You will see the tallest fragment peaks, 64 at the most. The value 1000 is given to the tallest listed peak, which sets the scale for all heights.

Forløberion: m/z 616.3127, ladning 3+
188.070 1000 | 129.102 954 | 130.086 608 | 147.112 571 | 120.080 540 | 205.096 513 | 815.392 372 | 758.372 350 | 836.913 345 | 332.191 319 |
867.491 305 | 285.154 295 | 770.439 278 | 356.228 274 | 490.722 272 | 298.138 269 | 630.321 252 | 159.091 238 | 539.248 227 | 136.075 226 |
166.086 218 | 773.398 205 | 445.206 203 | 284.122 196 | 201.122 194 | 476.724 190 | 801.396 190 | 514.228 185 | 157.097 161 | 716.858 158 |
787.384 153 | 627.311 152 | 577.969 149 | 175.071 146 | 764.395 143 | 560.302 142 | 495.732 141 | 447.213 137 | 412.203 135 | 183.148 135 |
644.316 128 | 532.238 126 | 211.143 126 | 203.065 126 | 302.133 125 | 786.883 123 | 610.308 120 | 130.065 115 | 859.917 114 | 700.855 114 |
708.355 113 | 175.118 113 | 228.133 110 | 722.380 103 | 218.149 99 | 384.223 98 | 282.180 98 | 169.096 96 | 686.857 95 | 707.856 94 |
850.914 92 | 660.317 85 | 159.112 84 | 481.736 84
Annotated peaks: 147.112 is y1, 218.149 is y2, 332.191 is y4, 447.213 is y5, 560.302 is y6, 770.439 is y8, 867.491 is y9, 660.317 is y12++, 716.858 is y13++, 773.398 is y14++, 577.969 is y16+++, 203.065 is b2, 302.133 is b3, 129.102 is y1-H2O, 130.086 is y1-NH3, 201.122 is y2-NH3, 707.856 is y13-H2O++, 764.395 is y14-H2O++, 284.122 is b3-H2O, 175.071 is a2, 610.308 is precursor-H2O+++, 159.091 is imm(W), 708.355 is y13-H2O++ iso1
Peptide call: DSVLLVWEPPIIDGGAK plus a calcium ion in place of two protons (+37.947 Da), site not determined
Certainty: 90%
Could also be: -
Protein match: Titin (Ttn, A2ASS6)
Location: 25919-25935
Species: Mus musculus
Measured neutral mass: 1845.916 Da

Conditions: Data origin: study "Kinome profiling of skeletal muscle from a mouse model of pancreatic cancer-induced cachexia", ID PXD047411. The sample was sourced from Mus musculus. Sample conditions: strain: C57BL/6J; material: quadriceps muscle; extract: multiplexed kinase inhibitor bead enrichment. For digestion, trypsin was used. The instrument in this experiment was Q Exactive HF; ions were fragmented by HCD.